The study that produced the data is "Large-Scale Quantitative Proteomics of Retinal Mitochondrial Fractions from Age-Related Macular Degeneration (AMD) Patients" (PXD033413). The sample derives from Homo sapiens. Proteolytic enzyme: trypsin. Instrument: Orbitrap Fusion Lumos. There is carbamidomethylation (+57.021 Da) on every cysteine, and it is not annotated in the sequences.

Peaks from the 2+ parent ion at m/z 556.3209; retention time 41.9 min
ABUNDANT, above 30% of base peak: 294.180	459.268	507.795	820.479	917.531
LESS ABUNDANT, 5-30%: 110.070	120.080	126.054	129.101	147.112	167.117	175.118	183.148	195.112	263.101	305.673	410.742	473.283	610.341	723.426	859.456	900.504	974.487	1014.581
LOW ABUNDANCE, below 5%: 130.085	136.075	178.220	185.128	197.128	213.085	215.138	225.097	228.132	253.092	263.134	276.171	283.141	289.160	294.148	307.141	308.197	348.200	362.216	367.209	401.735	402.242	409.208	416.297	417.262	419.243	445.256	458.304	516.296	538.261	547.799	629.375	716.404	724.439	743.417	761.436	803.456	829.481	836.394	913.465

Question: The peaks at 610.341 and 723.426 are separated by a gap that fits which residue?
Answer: A residue mass of 113.084, that of leucine or isoleucine (L/I), matches the observed gap of 113.085.

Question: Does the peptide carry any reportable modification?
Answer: No, none to report.

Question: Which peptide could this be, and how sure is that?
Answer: PPPPIHAINR (confidence 0.99)

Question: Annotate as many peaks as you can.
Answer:
175.12 → y1 +R
289.16 → y2 +N
402.24 → y3 +I
473.28 → y4 +A
610.34 → y5 +H
305.67 → y5++
723.43 → y6 +I
362.22 → y6++
820.48 → y7 +P
410.74 → y7++
917.53 → y8 +P
459.27 → y8++
1014.58 → y9 +P
507.80 → y9++
195.11 → b2 +PP
803.46 → y7-NH3
900.50 → y8-NH3
167.12 → a2
185.13 → internal AI
228.13 → internal IN
308.20 → internal PPI
348.20 → internal PIH
445.26 → internal PPIH
516.30 → internal PPIHA
629.38 → internal PPIHAI
110.07 → imm. H

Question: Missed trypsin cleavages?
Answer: No, none.

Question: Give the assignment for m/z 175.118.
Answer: That's y1 at m/z 175.118, in other words the last residue (R), charge 1+.